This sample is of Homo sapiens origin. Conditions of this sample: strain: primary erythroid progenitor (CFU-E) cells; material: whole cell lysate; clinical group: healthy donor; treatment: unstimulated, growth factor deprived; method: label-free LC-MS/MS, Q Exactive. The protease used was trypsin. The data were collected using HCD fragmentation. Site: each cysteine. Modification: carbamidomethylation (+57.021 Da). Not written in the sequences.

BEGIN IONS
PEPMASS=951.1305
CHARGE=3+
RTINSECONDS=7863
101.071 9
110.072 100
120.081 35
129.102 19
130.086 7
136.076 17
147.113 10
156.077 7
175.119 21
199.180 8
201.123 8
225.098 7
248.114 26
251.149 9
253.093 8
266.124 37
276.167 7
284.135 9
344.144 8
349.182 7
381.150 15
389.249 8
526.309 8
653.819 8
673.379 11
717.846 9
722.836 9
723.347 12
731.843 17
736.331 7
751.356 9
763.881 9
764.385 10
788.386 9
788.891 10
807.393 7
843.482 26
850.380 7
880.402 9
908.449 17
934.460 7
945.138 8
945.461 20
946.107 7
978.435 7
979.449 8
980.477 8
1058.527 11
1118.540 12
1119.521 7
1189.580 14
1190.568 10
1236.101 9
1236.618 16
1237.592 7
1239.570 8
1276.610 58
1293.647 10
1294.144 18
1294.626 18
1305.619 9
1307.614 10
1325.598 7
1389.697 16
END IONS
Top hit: GAHN[+0.9840]GQGLGNAFLSHISACDGIFHLTR 95%
Monoisotopic mass: 2850.3620 Da
Precursor error: +2.7 ppm
Precursor neutral mass: 2850.370 Da
Order not fixed by the main ion series: G1-H3, G5-L8, G9-A11, F12-L13, C19-D20, G21-I22
Fragment annotation:
- immonium H, 110.072
- y11, 1276.610
- b3, 266.124
- immonium F, 120.081
- y7, 843.482
- b3-H2O, 248.114
- y1, 175.119
- prec-NH3+++, 945.461
- y24++ 13C, 1294.144
- b15++, 731.843
- y12, 1389.697
- b4, 381.150
- y10, 1189.580
- y9, 1118.540
- y5, 673.379
- y19++, 1058.527
- b14-H2O, 1307.614
- b16++ 13C, 788.891
- y24++, 1293.647
- y13++ 13C, 764.385
- y23++, 1236.101
- int. HI, 251.149
- b16++, 788.386
- b15-H2O++, 722.836
- a2, 101.071
- y13++, 763.881
- int. HN[+0.9840], 253.093
- y3, 389.249
- y4, 526.309
- prec-H2O+++, 945.138
- int. LS, 201.123
- y2, 276.167
- int. SH, 225.098
- b11, 978.435
- b8, 736.331
- y14++, 807.393